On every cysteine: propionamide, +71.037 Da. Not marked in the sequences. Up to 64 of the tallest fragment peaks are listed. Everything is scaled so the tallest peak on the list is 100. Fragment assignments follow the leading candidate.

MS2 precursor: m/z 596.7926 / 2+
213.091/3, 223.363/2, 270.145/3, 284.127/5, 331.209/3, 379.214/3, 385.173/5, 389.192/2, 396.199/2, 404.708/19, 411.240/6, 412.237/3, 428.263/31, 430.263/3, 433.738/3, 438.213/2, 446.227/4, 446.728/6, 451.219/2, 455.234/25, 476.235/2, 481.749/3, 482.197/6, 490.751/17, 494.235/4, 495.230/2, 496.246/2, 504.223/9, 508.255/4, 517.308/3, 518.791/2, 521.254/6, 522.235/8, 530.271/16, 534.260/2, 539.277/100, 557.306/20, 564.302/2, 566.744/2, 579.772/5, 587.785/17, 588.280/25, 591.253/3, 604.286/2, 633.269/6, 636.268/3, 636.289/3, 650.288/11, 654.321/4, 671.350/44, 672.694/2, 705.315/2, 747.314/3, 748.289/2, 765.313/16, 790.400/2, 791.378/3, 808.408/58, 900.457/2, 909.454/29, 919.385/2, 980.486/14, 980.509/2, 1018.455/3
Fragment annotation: 331.209 -> y_3, 428.263 -> y_4, 557.306 -> y_5, 671.350 -> y_6, 808.408 -> y_7, 404.708 -> y_7^2, 909.454 -> y_8, 455.234 -> y_8^2, 980.486 -> y_9, 490.751 -> y_9^2, 539.277 -> y_10^2, 213.091 -> b_2, 284.127 -> b_3, 385.173 -> b_4, 522.235 -> b_5, 636.268 -> b_6, 765.313 -> b_7, 919.385 -> b_9, 1018.455 -> b_10, 411.240 -> y_4-NH3, 270.145 -> y_5-H2O^2, 654.321 -> y_6-NH3, 790.400 -> y_7-H2O, 791.378 -> y_7-NH3, 396.199 -> y_7-NH3^2, 446.227 -> y_8-H2O^2, 481.749 -> y_9-H2O^2, 530.271 -> y_10-H2O^2, 504.223 -> b_5-H2O, 747.314 -> b_7-H2O, 748.289 -> b_7-NH3, 494.235 -> a_5, 587.785 -> precursor-H2O^2, 588.280 -> precursor-NH3^2, 482.197 -> int(THNE), 650.288 -> int(PATHNE)
Ranked matches:
1. DPATHNEPGVR, high
Molecular formula: C49H77N17O18 | Error: +6.2 ppm | Intensity explained: 86% | Cleavages seen: 10 of 10 | From protein: Septin-11 (SEPTIN11, Q9NVA2) | Taxon: Homo sapiens | Termini: one end was not made by the enzyme | Residues the ladder does not order: none

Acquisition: The sample under study is from Homo sapiens. Conditions of this sample: material: cerebral cortex; clinical group: chronic traumatic encephalopathy; extract: sarkosyl-insoluble fraction. The digestion used trypsin. These spectra were measured on timsTOF Pro.